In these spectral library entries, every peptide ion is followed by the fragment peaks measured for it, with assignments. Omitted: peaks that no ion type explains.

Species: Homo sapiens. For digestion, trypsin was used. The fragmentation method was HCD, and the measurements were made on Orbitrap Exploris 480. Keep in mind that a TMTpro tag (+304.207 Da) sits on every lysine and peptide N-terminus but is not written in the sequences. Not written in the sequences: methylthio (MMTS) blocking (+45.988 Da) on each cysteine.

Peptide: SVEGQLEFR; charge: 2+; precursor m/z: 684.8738
120.081   20% = immonium F
158.093   21% = y1-NH3
175.119   57% = y1
305.160   12% = y2-NH3
305.215   100% = whole tag
322.188   54% = y2
392.247   20% = b1
620.358   13% = b3
749.395   29% = y6
Certainty: secure

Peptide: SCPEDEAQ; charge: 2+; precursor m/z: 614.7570
147.077   100% = y1
201.087   17% = y2-NH3
218.114   28% = y2
227.102   10% = internal PE
245.077   11% = internal ED
305.215   40% = whole tag
342.130   21% = internal PED
392.247   35% = b1
513.248   16% = a2
523.233   8% = b2-H2O
541.244   91% = b2
767.339   20% = b4
882.365   43% = b5
1011.410   7% = b6
Certainty: secure